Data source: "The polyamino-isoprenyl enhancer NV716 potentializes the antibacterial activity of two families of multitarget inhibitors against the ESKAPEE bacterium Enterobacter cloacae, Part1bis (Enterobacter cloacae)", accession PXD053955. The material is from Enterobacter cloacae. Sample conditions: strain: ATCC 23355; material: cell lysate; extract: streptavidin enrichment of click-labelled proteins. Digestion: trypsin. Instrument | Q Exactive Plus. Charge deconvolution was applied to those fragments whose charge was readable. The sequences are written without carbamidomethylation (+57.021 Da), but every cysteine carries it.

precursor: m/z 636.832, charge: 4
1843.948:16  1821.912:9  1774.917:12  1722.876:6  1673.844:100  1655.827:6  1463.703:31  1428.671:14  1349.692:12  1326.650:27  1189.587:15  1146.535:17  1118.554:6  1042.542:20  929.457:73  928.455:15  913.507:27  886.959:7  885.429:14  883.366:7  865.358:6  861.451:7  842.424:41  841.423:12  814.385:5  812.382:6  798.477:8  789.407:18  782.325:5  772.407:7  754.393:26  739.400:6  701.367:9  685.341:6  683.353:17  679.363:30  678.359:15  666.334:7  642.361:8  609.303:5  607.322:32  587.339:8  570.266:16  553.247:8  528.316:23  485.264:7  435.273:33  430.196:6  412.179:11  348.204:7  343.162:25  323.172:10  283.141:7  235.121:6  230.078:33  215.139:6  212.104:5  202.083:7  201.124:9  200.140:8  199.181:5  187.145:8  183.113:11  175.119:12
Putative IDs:
* QVGMATLAVPIHHAEEAFNPNAVK	90%
Formula: C113H178N32O33S; Monoisotopic mass: 2543.2955 Da; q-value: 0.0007; From protein: 3-deoxy-manno-octulosonate cytidylyltransferase (kdsB, A0A7H8UIM8); Residues: 120-143; Organism: Enterobacter cloacae; Order taken from the database: Q1-L7, P10-I11, E15-F18, P20-K24
Marked peaks: a2 200.14, int. PNA 283.14, int. PIH 348.20, int. PIHH 485.26, y5 528.32, b6-H2O 570.27, y6 642.36, b7-H2O 683.35, int. PIHHAE 685.34, b7 701.37, b8-H2O 754.39, b8 772.41, y16^2 886.96, y10 1118.55, y11 1189.59, y12 1326.65, y13 1463.70, y15-H2O 1655.83, y15 1673.84, y17 1843.95